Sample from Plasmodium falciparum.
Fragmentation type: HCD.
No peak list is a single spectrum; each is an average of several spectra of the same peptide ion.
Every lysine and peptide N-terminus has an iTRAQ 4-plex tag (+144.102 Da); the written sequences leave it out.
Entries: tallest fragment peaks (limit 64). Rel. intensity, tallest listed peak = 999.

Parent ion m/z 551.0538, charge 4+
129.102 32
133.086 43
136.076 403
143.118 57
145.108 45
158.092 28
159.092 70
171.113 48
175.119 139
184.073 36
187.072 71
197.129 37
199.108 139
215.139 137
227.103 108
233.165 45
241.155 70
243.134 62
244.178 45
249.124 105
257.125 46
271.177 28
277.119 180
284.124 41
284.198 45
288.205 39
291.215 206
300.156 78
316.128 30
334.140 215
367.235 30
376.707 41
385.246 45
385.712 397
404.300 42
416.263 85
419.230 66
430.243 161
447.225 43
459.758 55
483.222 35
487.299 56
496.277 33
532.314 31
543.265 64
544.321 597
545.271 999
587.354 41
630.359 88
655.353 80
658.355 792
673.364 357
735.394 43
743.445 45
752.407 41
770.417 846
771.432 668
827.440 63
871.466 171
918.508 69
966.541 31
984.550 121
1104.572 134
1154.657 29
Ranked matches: {"VADDLLFEGLLTPEGAQIR": "99%"}
PTMs: only the fixed ones
Elemental formula: C96[13C]3H161N24[15N]O31
Monoisotopic mass: 2200.1861 Da
Intensity explained: 84%
Peak identities: 175.119 [y1 +R], 288.205 [y2 +I], 416.263 [y3 +Q], 487.299 [y4 +A], 544.321 [y5 +G], 673.364 [y6 +E], 770.417 [y7 +P], 385.712 [y7^2+], 871.466 [y8 +T], 984.550 [y9 +L], 1154.657 [y11 +GL], 244.178 [b1 +V], 430.243 [b3 +AD], 545.271 [b4 +D], 658.355 [b5 +L], 771.432 [b6 +L], 918.508 [b7 +F], 1104.572 [b9 +EG], 158.092 [y1-NH3], 271.177 [y2-NH3], 655.353 [y6-H2O], 752.407 [y7-H2O], 376.707 [y7-H2O^2+], 966.541 [y9-H2O], 630.359 [a5], 743.445 [a6], 143.118 [int. GL-CO], 171.113 [int. GL], 187.072 [int. AD], 197.129 [int. LT-H2O], 199.108 [int. TP], 215.139 [int. LT], 227.103 [int. PE], 249.124 [int. FE-CO], 257.125 [int. GAQ], 277.119 [int. FE], 284.124 [int. PEG], 284.198 [int. GLL], 300.156 [int. EGL], 316.128 [int. FEG-H2O], 334.140 [int. FEG], 385.246 [int. GLLT], 447.225 [int. LFEG], 483.222 [int. PEGAQ], 145.108 [cleaved tag]